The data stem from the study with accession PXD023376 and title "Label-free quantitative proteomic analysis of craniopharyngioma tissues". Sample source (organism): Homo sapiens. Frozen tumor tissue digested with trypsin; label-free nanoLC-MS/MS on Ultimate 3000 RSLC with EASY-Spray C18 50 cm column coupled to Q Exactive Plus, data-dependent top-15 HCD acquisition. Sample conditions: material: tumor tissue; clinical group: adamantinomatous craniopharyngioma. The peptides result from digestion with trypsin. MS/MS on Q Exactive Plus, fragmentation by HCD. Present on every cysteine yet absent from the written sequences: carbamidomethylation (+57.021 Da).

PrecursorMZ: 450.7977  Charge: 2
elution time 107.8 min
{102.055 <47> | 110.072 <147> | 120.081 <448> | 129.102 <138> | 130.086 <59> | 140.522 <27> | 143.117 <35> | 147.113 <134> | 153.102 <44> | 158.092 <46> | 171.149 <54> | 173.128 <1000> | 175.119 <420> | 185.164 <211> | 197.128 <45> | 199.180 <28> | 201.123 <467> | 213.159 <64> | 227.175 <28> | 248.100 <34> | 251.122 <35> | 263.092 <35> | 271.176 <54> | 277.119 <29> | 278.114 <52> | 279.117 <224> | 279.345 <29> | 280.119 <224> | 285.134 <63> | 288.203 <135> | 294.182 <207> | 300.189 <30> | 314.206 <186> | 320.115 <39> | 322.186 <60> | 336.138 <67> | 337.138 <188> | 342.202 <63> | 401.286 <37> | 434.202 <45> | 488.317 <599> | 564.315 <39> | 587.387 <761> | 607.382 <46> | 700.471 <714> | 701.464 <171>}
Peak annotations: 175.119 [y1 +R], 288.203 [y2 +L], 401.286 [y3 +I], 488.317 [y4 +S], 587.387 [y5 +V], 700.471 [y6 +I], 201.123 [b2 +SL], 314.206 [b3 +I], 158.092 [y1-NH3], 271.176 [y2-NH3], 173.128 [a2], 185.164 [int. IV-CO], 199.180 [int. LI-CO], 213.159 [int. IV], 227.175 [int. LI], 300.189 [int. IVS]
Proposed peptides: {"SLIVSILR": "99%"}
Mods: none | Chemical formula: C41H77N11O11 | Calculated mass: 899.5804 Da | Error: +0.5 ppm | Share of listed intensity explained: 63% | Cleavages seen: 6 of 7 | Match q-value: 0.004 | Source protein: Prolactin (PRL, P01236) | Residues: 110-117 | Observed mass: 899.581 Da | Termini: one end was not made by the enzyme | Residues the ladder does not order: S1-L2